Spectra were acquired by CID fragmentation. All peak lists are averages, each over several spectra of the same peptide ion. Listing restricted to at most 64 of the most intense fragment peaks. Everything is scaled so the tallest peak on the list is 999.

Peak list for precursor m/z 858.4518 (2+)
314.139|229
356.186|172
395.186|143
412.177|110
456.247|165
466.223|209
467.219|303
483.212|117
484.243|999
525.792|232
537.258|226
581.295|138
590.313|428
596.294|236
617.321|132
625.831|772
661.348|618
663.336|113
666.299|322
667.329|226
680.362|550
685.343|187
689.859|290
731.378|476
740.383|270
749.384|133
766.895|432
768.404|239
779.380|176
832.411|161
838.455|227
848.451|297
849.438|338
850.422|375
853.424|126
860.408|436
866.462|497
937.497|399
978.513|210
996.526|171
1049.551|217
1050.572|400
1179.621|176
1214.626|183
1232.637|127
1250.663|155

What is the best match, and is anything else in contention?
AVANQPVSVAIEAAGTAF
Estimated probability: 99%
Alternative assignments: none

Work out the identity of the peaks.
395.186: y4, 466.223: y5 +A, 537.258: y6 +A, 666.299: y7 +E, 779.380: y8 +I, 850.422: y9 +A, 1232.637: y13, 356.186: b4, 484.243: b5 +Q, 581.295: b6 +P, 680.362: b7 +V, 866.462: b9 +SV, 937.497: b10 +A, 1050.572: b11 +I, 1179.621: b12 +E, 1250.663: b13 +A, 832.411: y9-H2O, 1214.626: y13-H2O, 467.219: b5-NH3, 663.336: b7-NH3, 749.384: b8-H2O, 848.451: b9-H2O, 456.247: a5, 838.455: a9, 849.438: p-H2O 2+, 314.139: int. ANQ

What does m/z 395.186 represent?
It is y4 at m/z 395.186: the last 4 residues (GTAF), charge 1+.